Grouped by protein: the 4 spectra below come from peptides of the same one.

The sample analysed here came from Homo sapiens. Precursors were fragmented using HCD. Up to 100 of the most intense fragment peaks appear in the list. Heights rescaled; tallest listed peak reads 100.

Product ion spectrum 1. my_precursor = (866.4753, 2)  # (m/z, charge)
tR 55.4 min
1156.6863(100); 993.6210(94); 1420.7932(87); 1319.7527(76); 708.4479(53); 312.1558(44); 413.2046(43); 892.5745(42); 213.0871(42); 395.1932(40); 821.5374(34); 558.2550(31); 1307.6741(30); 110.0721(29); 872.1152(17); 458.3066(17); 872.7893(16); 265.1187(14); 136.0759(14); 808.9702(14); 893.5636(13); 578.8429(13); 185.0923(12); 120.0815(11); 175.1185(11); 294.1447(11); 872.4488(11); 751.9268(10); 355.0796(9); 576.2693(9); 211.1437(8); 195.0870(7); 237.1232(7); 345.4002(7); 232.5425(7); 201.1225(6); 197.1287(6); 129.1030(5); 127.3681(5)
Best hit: DPVTYYTALHIAVLR
Confidence: confident
Other candidates: none
Explained peaks: 110.0721: imm H | 136.0759: imm Y | 175.1185: y1 | 185.0923: a2 | 197.1287: int(PV) | 201.1225: int(VT) | 213.0871: b2 | 237.1232: int(TY-CO) | 265.1187: int(TY) | 294.1447: b3-H2O | 312.1558: b3 | 395.1932: b4-H2O | 413.2046: b4 | 458.3066: y4 | 558.2550: b5-H2O | 576.2693: b5 | 578.8429: y10++ | 708.4479: y6 | 751.9268: y13-NH3++ | 808.9702: y14++ | 821.5374: y7 | 892.5745: y8 | 993.6210: y9 | 1156.6863: y10 | 1319.7527: y11 | 1420.7932: y12

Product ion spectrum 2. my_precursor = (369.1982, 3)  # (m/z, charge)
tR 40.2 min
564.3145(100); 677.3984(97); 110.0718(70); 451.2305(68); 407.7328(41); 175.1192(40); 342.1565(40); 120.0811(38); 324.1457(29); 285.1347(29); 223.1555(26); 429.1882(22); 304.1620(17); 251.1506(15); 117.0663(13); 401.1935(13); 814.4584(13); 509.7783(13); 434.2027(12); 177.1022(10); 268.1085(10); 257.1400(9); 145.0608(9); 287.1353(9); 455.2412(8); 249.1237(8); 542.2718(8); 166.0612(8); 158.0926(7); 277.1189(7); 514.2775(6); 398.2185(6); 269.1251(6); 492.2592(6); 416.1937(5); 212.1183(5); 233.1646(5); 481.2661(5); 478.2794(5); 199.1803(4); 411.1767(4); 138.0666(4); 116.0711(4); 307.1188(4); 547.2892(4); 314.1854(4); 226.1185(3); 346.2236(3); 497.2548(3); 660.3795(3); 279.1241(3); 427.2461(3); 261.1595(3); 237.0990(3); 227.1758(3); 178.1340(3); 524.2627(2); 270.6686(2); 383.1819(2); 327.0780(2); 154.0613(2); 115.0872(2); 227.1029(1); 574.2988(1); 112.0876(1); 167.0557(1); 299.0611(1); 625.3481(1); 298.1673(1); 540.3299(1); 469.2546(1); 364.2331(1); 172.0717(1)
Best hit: SGFHIIFER
Confidence: confident
Other candidates: none
Explained peaks: 110.0718: imm H | 112.0876: imm R-NH3 | 117.0663: a2 | 120.0811: imm F | 145.0608: b2 | 158.0926: y1-NH3 | 175.1192: y1 | 199.1803: int(II-CO) | 223.1555: int(HI-CO) | 226.1185: y3++ | 227.1758: int(II) | 233.1646: int(IF-CO) | 249.1237: int(FE-CO) | 251.1506: int(HI) | 257.1400: int(FH-CO) | 261.1595: int(IF) | 277.1189: int(FE) | 285.1347: int(FH) | 287.1353: y2-NH3 | 304.1620: y2 | 342.1565: int(GFH) | 364.2331: int(HII) | 398.2185: int(FHI) | 401.1935: a4 | 407.7328: y6++ | 411.1767: b4-H2O | 429.1882: b4 | 434.2027: y3-NH3 | 451.2305: y3 | 455.2412: int(GFHI) | 481.2661: y7++ | 509.7783: y8++ | 514.2775: a5 | 524.2627: b5-H2O | 542.2718: b5 | 547.2892: y4-NH3 | 564.3145: y4 | 677.3984: y5 | 814.4584: y6

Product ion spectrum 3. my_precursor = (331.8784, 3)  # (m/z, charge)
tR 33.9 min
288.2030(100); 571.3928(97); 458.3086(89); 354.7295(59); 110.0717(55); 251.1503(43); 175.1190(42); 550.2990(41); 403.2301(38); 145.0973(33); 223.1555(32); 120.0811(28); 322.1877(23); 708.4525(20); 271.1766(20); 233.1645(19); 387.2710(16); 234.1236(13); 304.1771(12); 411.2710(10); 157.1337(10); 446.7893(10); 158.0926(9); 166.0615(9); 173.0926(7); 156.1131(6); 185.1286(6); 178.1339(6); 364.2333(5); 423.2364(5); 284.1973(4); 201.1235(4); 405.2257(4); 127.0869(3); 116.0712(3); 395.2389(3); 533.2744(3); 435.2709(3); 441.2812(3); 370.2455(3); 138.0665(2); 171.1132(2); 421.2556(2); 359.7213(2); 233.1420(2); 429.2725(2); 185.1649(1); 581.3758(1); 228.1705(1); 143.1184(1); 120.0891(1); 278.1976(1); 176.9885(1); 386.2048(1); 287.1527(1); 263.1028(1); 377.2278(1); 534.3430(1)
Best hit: TALHIAVLR
Confidence: confident
Other candidates: none
Explained peaks: 110.0717: imm H | 143.1184: int(AV-CO) | 145.0973: a2 | 157.1337: int(AL-CO) | 158.0926: y1-NH3 | 171.1132: int(AV) | 173.0926: b2 | 175.1190: y1 | 185.1286: int(AL) | 223.1555: int(LH-CO) | 251.1503: int(LH) | 271.1766: y2-NH3 | 284.1973: int(IAV) | 288.2030: y2 | 322.1877: int(ALH) | 354.7295: y6++ | 364.2333: int(LHI) | 370.2455: y3-NH3 | 387.2710: y3 | 395.2389: a4 | 405.2257: b4-H2O | 411.2710: y7++ | 421.2556: int(HIAV) | 423.2364: b4 | 435.2709: int(ALHI) | 441.2812: y4-NH3 | 446.7893: y8++ | 458.3086: y4 | 571.3928: y5 | 708.4525: y6

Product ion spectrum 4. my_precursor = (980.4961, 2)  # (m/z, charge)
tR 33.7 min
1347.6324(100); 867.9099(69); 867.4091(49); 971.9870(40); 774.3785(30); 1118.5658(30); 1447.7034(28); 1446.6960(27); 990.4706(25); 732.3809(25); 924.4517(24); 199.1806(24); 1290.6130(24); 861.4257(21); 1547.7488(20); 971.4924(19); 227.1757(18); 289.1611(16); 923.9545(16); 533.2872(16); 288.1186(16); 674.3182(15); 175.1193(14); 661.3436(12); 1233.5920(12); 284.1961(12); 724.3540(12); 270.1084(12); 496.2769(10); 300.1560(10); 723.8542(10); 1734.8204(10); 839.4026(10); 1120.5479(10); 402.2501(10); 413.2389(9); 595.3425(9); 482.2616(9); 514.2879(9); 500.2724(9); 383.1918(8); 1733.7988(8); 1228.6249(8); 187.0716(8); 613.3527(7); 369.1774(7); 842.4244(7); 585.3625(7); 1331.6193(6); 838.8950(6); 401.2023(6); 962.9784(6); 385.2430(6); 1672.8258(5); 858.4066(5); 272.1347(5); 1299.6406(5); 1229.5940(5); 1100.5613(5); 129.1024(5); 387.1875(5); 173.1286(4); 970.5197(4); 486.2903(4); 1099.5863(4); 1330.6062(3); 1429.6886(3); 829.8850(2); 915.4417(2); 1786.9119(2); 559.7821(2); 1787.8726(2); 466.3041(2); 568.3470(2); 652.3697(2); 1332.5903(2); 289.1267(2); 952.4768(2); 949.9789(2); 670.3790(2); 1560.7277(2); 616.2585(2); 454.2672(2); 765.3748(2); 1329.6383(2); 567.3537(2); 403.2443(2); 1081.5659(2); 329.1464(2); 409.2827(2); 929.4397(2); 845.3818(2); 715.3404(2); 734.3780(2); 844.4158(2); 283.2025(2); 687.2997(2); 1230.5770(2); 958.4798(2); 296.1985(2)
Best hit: LLGETVGGDKEEAQMINR
Confidence: confident
Other candidates: none
Explained peaks: 175.1193: y1 | 187.0716: int(GE) | 199.1806: a2 | 227.1757: b2 | 270.1084: int(GET-H2O) | 272.1347: y2-NH3 | 284.1961: b3 | 288.1186: int(GET) | 289.1611: y2 | 300.1560: int(LGE) | 329.1464: int(EAQ) | 369.1774: int(KEE-H2O) | 385.2430: a4 | 387.1875: int(KEE) | 401.2023: int(LGET) | 402.2501: y3 | 413.2389: b4 | 486.2903: a5 | 496.2769: b5-H2O | 514.2879: b5 | 533.2872: y4 | 559.7821: y9++ | 585.3625: a6 | 595.3425: b6-H2O | 613.3527: b6 | 652.3697: b7-H2O | 661.3436: y5 | 670.3790: b7 | 674.3182: y12++ | 715.3404: y13-NH3++ | 723.8542: y13++ | 724.3540: y13++ 13C | 732.3809: y6 | 765.3748: y14-H2O++ | 774.3785: y14++ | 829.8850: y15-H2O++ | 838.8950: y15++ | 839.4026: y15++ 13C | 842.4244: b9 | 858.4066: y16-H2O++ | 861.4257: y7 | 867.4091: y16++ | 867.9099: y16++ 13C | 915.4417: y17-NH3++ | 923.9545: y17++ | 924.4517: y17++ 13C | 970.5197: b10 | 971.4924: prec-H2O++ | 971.9870: prec-NH3++ | 990.4706: y8 | 1081.5659: b11-H2O | 1100.5613: y9-H2O | 1118.5658: y9 | 1233.5920: y10 | 1290.6130: y11 | 1299.6406: b13 | 1329.6383: y12-H2O | 1330.6062: y12-NH3 | 1347.6324: y12 | 1429.6886: y13-NH3 | 1446.6960: y13 | 1447.7034: y13 13C | 1547.7488: y14 | 1733.7988: y16

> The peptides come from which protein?
Ankyrin repeat and SOCS box protein 6 (ASB6, Q9NWX5).

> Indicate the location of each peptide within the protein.
DPVTYYTALHIAVLR (99-113), TALHIAVLR (105-113), LLGETVGGDKEEAQMINR (220-237), SGFHIIFER (298-306).

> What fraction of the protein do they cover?
42/421 residues (10%).